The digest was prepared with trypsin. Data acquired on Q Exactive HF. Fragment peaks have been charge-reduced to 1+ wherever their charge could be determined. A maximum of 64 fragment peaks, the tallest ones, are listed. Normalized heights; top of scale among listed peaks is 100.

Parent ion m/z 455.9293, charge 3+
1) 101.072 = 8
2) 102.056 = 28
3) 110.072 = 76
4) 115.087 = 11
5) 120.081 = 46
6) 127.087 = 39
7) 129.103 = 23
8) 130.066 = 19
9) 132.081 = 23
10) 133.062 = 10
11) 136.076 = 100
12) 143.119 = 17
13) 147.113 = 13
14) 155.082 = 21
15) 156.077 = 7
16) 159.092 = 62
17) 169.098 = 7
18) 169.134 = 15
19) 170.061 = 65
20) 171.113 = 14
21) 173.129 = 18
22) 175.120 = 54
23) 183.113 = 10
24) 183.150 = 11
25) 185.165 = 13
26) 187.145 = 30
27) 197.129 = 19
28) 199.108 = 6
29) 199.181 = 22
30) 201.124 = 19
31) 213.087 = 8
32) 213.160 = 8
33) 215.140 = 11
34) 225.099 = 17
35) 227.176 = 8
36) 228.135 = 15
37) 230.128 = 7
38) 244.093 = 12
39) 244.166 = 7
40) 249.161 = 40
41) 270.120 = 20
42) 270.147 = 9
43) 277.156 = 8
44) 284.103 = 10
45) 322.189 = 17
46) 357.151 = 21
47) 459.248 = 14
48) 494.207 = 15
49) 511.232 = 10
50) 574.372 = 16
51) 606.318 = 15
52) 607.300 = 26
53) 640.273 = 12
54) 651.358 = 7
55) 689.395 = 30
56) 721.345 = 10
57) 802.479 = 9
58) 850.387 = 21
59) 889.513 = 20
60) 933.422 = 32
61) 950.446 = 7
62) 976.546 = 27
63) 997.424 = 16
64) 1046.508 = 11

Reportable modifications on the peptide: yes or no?
No modifications to list.

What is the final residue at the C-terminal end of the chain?
The residue is arginine (R).

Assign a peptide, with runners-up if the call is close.
YLLSSLDASLKR [99%]

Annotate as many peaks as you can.
imm(Y) (136.076), y1 (175.120), a2 (249.161), b2 (277.156), y5 (574.372), y6 (689.395), y7 (802.479), y8 (889.513), y9 (976.546)

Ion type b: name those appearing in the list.
b2.